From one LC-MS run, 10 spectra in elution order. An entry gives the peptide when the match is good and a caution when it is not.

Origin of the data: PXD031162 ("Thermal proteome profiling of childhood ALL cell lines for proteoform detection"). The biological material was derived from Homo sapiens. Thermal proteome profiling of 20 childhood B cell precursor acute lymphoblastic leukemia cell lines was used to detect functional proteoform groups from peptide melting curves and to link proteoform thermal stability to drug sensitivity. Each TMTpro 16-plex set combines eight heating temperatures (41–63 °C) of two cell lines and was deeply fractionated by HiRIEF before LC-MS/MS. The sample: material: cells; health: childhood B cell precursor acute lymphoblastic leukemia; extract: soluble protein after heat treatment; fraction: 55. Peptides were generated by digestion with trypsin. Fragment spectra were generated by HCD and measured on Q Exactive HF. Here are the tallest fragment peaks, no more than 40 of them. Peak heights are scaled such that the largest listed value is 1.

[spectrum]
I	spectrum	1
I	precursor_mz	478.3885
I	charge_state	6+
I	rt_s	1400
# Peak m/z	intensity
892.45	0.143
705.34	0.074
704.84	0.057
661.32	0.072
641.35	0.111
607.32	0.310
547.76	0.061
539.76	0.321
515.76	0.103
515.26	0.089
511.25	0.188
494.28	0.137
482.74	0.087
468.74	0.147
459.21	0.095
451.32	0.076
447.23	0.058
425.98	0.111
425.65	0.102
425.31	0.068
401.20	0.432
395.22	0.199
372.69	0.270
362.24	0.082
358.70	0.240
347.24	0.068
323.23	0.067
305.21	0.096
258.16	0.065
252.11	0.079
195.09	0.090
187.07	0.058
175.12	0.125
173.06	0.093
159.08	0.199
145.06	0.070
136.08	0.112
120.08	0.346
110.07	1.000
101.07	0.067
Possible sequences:
  [TMTpro]-GMGGHGYGGAGDASSGFHGGHFVHM[Oxidation]R selected as M+2 90%
Mods: a TMTpro tag on the N-terminus and oxidation on M25
Cleavages seen: 10 of 25
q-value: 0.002
Species: Homo sapiens
Observed mass: 2864.287 Da (M+2 peak)
Peak assignments:
mz,ion
110.07,H immonium
120.08,F immonium
136.08,Y immonium
145.06,int(SG)
159.08,int(AS)
173.06,int(GD)
175.12,y1
187.07,int(DA)
195.09,int(GH)
252.11,int(GGH)
258.16,y2-CH4SO
305.21,tag ion
362.24,b1
372.69,b5++
395.22,y3-CH4SO
401.20,b6++
459.21,y3
482.74,b7++
494.28,y4-CH4SO
511.25,b8++
539.76,b9++
607.32,b4
641.35,y5-CH4SO
705.34,y5
892.45,y8-CH4SO

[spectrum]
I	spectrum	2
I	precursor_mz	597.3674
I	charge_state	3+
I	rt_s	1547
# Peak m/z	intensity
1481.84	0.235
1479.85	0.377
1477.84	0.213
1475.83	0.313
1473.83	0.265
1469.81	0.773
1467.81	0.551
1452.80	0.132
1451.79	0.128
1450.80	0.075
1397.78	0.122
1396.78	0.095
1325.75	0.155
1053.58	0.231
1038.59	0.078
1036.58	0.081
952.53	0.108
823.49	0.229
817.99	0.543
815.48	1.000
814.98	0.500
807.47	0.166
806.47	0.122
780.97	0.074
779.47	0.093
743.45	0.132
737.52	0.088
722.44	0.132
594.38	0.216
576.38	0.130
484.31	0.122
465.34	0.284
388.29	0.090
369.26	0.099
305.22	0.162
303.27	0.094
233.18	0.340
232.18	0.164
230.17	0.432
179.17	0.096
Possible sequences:
  [TMTpro]-K[TMTpro]TETQE[Methyl]K[TMTpro] 40%
  anything else 60%
Observed mass: 1789.080 Da
Peak assignments:
mz,ion
305.22,tag ion
369.26,b1++
484.31,b3++
594.38,y2
722.44,y3
737.52,b1
823.49,y4
952.53,y5
1053.58,y6

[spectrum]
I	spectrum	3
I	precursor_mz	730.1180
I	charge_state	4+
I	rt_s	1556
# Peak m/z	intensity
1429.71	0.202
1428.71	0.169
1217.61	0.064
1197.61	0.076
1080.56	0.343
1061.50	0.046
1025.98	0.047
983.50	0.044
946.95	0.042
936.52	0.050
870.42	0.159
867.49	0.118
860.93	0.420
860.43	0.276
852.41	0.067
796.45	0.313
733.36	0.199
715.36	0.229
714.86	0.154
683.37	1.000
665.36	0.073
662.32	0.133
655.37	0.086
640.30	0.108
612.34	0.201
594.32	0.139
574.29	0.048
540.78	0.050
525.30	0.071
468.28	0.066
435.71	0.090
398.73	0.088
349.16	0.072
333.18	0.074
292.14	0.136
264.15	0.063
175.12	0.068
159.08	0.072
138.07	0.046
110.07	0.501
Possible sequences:
  [TMTpro]-YGSALASAGDPGHPNHPLHASQNSAR selected as M+1 98%
Mods: a TMTpro tag on the N-terminus
Cleavages seen: 15 of 25
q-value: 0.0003
Species: Homo sapiens
Observed mass: 2916.443 Da (M+1 peak)
Peak assignments:
mz,ion
110.07,H immonium
159.08,int(SA)
175.12,y1
292.14,int(PGH)
349.16,int(HPN)
435.71,y8++
468.28,b1
525.30,b2
540.78,y10++
594.32,b3-H2O
612.34,b3
640.30,int(PGHPNH)
655.37,a4
662.32,y6
665.36,b4-H2O
683.37,b4
714.86,y13++
715.36,y13++ 13C
733.36,y7
796.45,b5
852.41,y8-H2O
860.43,y16++
860.93,y16++ 13C
867.49,b6
870.42,y8
936.52,b7-H2O
983.50,y9
1080.56,y10
1197.61,b10
1217.61,y11
1428.71,y13
1429.71,y13 13C

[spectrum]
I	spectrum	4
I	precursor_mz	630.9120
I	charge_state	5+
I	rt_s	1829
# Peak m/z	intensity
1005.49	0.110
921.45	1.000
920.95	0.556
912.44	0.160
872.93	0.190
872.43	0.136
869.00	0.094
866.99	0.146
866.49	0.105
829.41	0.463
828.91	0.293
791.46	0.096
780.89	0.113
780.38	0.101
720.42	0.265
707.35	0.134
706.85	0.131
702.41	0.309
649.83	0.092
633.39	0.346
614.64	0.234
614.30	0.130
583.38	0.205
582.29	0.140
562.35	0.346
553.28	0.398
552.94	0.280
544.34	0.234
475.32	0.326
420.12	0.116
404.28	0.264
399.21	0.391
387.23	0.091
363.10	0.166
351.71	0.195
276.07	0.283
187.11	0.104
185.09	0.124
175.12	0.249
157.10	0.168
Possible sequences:
  [TMTpro]-VASASAGSC[Carbamidomethyl]DVPSPFNHRPGSHLDSHR selected as M+1 99%
Mods: a TMTpro tag on the N-terminus and carbamidomethylation on C9
Cleavages seen: 15 of 26
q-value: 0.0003
Species: Homo sapiens
Observed mass: 3149.524 Da (M+1 peak)
Peak assignments:
mz,ion
157.10,int(PS-CO)
175.12,y1
185.09,int(PS)
276.07,int(C[Carbamidomethyl]D)
363.10,int(SC[Carbamidomethyl]D)
399.21,y3
404.28,b1
420.12,int(GSC[Carbamidomethyl]D)
475.32,b2
544.34,b3-H2O
552.94,y14+++
553.28,y14+++ 13C
562.35,b3
614.30,y16+++
614.64,y16+++ 13C
633.39,b4
649.83,y11++
702.41,b5-H2O
706.85,y12++
707.35,y12++ 13C
720.42,b5
780.38,y13++
780.89,y13++ 13C
791.46,b6
828.91,y14++
829.41,y14++ 13C
872.43,y15++
872.93,y15++ 13C
912.44,y16-NH3++
920.95,y16++
921.45,y16++ 13C
1005.49,y9

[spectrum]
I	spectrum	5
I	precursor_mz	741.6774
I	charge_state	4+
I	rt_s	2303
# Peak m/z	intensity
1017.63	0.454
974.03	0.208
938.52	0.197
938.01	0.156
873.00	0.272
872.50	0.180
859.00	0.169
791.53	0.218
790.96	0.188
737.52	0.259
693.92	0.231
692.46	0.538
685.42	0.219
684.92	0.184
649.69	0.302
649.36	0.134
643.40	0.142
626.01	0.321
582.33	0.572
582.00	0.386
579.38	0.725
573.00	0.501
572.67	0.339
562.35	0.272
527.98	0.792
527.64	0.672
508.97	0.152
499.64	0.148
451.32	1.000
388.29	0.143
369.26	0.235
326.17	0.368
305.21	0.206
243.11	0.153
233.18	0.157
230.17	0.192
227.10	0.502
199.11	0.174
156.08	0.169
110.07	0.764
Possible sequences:
  [TMTpro]-K[TMTpro]PHASVGTHGYMAPEVLQK[TMTpro] selected as M+1 99%
Mods: a TMTpro tag on the N-terminus, a TMTpro tag on K1 and a TMTpro tag on K19
Cleavages seen: 11 of 18
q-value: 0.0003
Observed mass: 2962.680 Da (M+1 peak)
Peak assignments:
mz,ion
110.07,H immonium
199.11,int(PE-CO)
227.10,int(PE)
305.21,tag ion
326.17,int(PEV)
369.26,b1++
451.32,y1
527.64,b10+++
527.98,b10+++ 13C
562.35,y2-NH3
579.38,y2
582.00,b11+++
582.33,b11+++ 13C
643.40,b7++
649.36,b13+++
649.69,b13+++ 13C
684.92,b8-H2O++
685.42,b8-H2O++ 13C
692.46,y3
693.92,b8++
737.52,b1
790.96,b10++
791.53,y4
872.50,b11++
873.00,b11++ 13C
938.01,b12++
938.52,b12++ 13C
1017.63,y6

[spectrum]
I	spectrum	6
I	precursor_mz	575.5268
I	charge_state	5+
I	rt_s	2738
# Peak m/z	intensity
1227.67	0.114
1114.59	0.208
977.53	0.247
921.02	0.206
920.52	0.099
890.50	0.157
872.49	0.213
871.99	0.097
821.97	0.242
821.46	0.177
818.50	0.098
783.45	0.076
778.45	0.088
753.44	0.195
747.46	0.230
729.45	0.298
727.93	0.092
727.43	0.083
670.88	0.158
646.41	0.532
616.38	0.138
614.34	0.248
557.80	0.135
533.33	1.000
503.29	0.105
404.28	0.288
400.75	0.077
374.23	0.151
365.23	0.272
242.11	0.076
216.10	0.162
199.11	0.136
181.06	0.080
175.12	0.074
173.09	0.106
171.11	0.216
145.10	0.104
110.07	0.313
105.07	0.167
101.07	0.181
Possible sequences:
  [TMTpro]-VEITASQPTSTIILHSHHLQISR selected as M+1 99%
Mods: a TMTpro tag on the N-terminus
Cleavages seen: 18 of 22
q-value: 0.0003
Species: Homo sapiens
Observed mass: 2872.598 Da (M+1 peak)
Peak assignments:
mz,ion
101.07,Q immonium
110.07,H immonium
145.10,int(TA-CO)
171.11,int(PT-CO)
173.09,int(TA)
175.12,y1
199.11,int(PT)
216.10,int(SQ)
404.28,b1
503.29,y4
533.33,b2
557.80,y9++
614.34,y10++
616.38,y5
646.41,b3
670.88,y11++
727.43,y12++
727.93,y12++ 13C
729.45,b4-H2O
747.46,b4
753.44,y6
818.50,b5
821.46,y14++
821.97,y14++ 13C
871.99,y15++
872.49,y7-H2O
890.50,y7
920.52,y16++
921.02,y16++ 13C
977.53,y8
1114.59,y9
1227.67,y10

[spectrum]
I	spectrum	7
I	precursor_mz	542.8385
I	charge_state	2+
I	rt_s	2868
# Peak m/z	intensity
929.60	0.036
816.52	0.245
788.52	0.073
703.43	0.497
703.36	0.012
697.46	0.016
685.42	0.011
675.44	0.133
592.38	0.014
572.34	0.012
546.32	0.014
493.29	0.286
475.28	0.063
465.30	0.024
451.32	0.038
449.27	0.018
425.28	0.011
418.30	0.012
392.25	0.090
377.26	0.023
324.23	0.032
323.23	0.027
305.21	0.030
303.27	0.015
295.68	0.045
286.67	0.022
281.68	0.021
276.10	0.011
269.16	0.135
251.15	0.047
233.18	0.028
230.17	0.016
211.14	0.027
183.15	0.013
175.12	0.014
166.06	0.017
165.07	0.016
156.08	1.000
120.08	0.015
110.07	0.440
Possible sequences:
  [TMTpro]-STPLLIH 98%
Mods: a TMTpro tag on the N-terminus
Cleavages seen: 5 of 6
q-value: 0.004
Species: Homo sapiens
Observed mass: 1083.662 Da
Peak assignments:
mz,ion
110.07,H immonium
156.08,y1
183.15,int(PL-CO)
211.14,int(PL)
251.15,y2-H2O
269.16,y2
305.21,tag ion
324.23,int(PLL)
392.25,b1
425.28,int(TPLL)
465.30,a2
475.28,b2-H2O
493.29,b2
572.34,b3-H2O
592.38,y5
675.44,a4
685.42,b4-H2O
703.43,b4
788.52,a5
816.52,b5
929.60,b6

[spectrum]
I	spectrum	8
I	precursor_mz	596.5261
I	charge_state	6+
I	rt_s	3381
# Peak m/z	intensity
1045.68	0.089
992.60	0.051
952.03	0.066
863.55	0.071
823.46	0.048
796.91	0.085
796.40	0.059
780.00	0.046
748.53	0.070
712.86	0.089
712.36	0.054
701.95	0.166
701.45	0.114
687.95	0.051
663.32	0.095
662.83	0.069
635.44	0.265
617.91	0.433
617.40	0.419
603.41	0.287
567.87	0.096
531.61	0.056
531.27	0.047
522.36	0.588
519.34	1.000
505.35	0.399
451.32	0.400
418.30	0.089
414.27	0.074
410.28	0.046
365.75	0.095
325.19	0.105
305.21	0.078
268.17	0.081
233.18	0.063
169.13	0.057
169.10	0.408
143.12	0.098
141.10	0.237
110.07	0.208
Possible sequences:
  [TMTpro]-LVGRPPLPVPAVGIGTVHLHQHEDILAK[TMTpro] selected as M+2 85%
  anything else 15%
Mods: a TMTpro tag on the N-terminus and a TMTpro tag on K28
Cleavages seen: 13 of 27
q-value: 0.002
Species: Homo sapiens
Observed mass: 3573.113 Da (M+2 peak)
Peak assignments:
mz,ion
110.07,H immonium
141.10,int(PA-CO)
169.10,int(PA)
268.17,int(VPA)
305.21,tag ion
325.19,int(PAVG)
365.75,b4++
414.27,b5++
418.30,b1
451.32,y1
519.34,b7++
522.36,y2
567.87,b8++
617.40,b9++
617.91,b9++ 13C
635.44,y3
701.45,b11++
701.95,b11++ 13C
748.53,y4
863.55,y5
992.60,y6

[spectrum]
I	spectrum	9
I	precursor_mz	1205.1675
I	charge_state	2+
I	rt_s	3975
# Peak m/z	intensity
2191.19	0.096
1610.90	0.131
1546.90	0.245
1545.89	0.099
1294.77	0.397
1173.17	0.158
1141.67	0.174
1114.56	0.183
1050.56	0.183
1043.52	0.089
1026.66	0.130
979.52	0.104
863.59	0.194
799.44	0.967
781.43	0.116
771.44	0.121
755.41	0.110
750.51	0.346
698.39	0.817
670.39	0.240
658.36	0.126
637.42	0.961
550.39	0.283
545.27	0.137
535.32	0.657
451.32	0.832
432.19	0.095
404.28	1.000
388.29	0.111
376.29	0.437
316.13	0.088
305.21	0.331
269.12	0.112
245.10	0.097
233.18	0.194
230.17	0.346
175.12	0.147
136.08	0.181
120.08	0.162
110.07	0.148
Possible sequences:
  [TMTpro]-VMYTPM[Oxidation]APGNYLISVK[TMTpro] selected as M+1 99%
Mods: a TMTpro tag on the N-terminus, oxidation on M6 and a TMTpro tag on K16
Cleavages seen: 12 of 15
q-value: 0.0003
Species: Homo sapiens
Observed mass: 2408.320 Da (M+1 peak)
Peak assignments:
mz,ion
136.08,Y immonium
245.10,int(PM[Oxidation])
269.12,int(PGN)
305.21,tag ion
316.13,int(PM[Oxidation]A)
376.29,a1
404.28,b1
432.19,int(PGNY)
451.32,y1
535.32,b2
545.27,int(PGNYL)
550.39,y2
637.42,y3
658.36,int(PGNYLI)
670.39,a3
698.39,b3
750.51,y4
771.44,a4
781.43,b4-H2O
799.44,b4
863.59,y5
979.52,b6-CH4SO
1026.66,y6
1043.52,b6
1050.56,b7-CH4SO
1114.56,b7
1294.77,y9
1545.89,y12-CH4SO
1546.90,y12-CH4SO 13C

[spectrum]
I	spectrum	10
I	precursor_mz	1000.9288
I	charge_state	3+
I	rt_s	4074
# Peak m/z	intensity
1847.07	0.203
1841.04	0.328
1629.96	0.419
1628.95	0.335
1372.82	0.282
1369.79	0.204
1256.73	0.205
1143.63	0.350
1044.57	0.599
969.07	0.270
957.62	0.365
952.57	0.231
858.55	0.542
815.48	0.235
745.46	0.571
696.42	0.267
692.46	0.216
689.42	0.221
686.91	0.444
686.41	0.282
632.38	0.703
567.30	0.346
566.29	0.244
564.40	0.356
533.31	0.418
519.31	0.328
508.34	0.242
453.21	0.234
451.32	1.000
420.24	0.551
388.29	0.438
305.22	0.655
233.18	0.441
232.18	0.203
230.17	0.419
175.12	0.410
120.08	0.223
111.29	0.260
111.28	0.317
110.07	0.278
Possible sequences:
  [TMTpro]-DVLGYSK[TMTpro]PPGALQLMQQLK[TMTpro] selected as M+2 85%
  anything else 15%
Mods: a TMTpro tag on the N-terminus, a TMTpro tag on K7 and a TMTpro tag on K19
Cleavages seen: 7 of 18
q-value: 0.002
Species: Homo sapiens
Observed mass: 2999.765 Da (M+2 peak)
Peak assignments:
mz,ion
305.22,tag ion
420.24,b1
451.32,y1
519.31,b2
564.40,y2
686.41,b7++
686.91,b7++ 13C
689.42,b4
692.46,y3